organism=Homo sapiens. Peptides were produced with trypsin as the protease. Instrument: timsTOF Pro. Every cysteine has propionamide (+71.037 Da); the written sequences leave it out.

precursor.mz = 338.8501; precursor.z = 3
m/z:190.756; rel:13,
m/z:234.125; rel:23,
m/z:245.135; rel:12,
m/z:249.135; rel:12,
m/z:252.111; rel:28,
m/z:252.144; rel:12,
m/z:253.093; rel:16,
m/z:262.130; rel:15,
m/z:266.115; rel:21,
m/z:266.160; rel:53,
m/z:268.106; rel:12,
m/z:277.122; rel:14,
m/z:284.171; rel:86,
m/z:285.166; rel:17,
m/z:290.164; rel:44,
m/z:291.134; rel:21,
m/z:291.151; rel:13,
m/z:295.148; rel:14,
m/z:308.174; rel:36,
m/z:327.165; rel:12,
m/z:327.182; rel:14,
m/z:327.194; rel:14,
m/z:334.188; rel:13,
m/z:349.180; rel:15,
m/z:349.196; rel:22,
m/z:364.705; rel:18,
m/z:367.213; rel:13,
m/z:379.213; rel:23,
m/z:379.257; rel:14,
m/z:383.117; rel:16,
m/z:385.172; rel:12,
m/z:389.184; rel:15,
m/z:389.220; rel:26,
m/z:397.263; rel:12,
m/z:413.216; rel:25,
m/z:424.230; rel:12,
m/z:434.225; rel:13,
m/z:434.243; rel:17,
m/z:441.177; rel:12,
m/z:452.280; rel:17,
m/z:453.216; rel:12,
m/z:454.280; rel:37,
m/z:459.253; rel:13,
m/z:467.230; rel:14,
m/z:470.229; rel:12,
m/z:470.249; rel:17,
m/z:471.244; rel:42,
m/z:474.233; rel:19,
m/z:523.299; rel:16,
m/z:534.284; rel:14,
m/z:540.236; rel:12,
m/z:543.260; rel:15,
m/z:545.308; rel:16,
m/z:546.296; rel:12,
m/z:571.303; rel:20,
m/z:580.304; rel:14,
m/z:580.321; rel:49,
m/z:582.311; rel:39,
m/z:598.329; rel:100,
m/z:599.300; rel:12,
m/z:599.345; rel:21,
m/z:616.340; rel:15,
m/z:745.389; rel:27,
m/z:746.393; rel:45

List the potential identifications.
PTAFGSGIHK
Assignment confidence: 99%
Close rivals: none found

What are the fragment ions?
- y6, 598.329
- y2, 284.171
- y2-H2O, 266.160
- y6-H2O, 580.321
- y4, 454.280
- internal-GIH, 308.174
- y7, 745.389
- b5, 474.233
- y5-H2O, 523.299
- b6-H2O, 543.260
- y9^2, 459.253
- y6-NH3^2, 291.151
- y3, 397.263
- y7^3, 249.135